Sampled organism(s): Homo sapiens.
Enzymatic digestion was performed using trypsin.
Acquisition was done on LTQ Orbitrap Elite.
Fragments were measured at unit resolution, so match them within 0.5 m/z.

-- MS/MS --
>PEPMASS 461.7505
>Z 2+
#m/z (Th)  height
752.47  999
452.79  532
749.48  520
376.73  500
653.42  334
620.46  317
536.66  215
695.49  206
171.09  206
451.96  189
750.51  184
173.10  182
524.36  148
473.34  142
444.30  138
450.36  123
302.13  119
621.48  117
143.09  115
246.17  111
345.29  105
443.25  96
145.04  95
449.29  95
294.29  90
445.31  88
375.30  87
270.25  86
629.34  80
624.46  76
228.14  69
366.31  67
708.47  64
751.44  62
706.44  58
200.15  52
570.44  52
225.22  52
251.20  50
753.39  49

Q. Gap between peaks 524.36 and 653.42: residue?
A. Gap: 129.06 | Match: glutamate (E) | Residue mass: 129.04

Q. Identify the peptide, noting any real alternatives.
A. AVVEDDLR[Label:13C(6)]
Confidence: 0.98

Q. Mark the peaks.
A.
y(2)	294.29
y(4)	524.36
y(5)	653.42
y(6)	752.47
y(6)++	376.73
b(2)	171.09
b(3)	270.25
b(6)	629.34
a(2)	143.09
prec-H2O++	452.79
y(6) M+1	753.39